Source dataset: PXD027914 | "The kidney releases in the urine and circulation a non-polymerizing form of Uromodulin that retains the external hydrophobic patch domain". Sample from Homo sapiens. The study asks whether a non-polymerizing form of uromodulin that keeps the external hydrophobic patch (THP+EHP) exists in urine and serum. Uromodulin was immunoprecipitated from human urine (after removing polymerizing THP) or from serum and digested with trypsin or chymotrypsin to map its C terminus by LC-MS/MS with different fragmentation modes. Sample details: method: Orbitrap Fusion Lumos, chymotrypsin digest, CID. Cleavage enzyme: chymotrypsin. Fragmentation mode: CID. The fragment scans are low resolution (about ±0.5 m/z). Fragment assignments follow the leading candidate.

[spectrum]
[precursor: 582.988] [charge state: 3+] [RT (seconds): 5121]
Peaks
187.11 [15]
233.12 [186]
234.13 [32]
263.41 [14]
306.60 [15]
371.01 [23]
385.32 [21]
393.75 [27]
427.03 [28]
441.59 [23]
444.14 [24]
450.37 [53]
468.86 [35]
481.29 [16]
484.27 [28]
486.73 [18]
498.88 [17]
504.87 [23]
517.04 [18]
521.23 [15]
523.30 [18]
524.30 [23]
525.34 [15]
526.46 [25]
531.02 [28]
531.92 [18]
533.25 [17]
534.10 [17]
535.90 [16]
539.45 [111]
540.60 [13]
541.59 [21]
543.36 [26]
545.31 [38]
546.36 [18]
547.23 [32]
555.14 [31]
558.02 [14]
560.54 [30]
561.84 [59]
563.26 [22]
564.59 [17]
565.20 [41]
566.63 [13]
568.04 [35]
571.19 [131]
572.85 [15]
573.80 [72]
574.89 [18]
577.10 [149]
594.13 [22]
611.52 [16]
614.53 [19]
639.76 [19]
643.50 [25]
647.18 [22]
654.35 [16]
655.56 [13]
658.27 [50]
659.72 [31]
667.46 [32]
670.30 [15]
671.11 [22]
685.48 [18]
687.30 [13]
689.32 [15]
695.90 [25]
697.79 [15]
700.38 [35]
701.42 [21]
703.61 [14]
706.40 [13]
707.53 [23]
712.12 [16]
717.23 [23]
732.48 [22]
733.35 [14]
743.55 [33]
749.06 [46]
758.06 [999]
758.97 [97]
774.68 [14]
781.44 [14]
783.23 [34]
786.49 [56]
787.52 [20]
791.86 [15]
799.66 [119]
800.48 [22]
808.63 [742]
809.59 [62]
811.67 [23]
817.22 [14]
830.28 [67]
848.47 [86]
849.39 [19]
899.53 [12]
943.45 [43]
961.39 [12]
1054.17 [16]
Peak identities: y2 233.12, y7 848.47, b7 786.49, b7^2 393.75, b8^2 450.37, b13^2 758.06, b14^2 808.63, b14^3 539.45, y8-H2O 943.45, b14-H2O^2 799.66, precursor-H2O^3 577.10, b7 M+1 787.52, y7 M+1 849.39
Sequence: TRSVTLQIYN(deam)HSLTL (confidence 0.65)